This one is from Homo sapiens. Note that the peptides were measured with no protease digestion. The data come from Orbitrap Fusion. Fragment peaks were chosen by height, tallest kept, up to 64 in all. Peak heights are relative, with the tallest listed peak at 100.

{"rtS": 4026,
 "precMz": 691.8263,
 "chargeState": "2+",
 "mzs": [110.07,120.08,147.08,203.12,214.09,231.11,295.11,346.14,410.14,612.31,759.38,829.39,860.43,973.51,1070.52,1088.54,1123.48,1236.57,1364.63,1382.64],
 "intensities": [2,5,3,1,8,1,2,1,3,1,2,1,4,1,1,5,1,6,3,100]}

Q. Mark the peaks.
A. 1382.64: precursor | 1236.57: b10 | 1088.54: y9 | 120.08: immonium F | 860.43: y7 | 410.14: b3 | 147.08: y1 | 110.07: immonium H | 759.38: y6 | 295.11: b2 | 231.11: b2-64 | 973.51: y8 | 612.31: y5 | 1123.48: b9 | 346.14: b3-64

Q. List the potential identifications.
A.
- FM[+15.9949]DLTFNHTLQ: very strong

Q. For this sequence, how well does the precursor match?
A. Calc. m/z 691.8241, error +3.2 ppm.

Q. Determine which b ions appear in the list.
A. b2, b3, b9 and b10.

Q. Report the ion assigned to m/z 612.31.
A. At m/z 612.31: y5, corresponding to the last 5 residues (NHTLQ), charge 1+.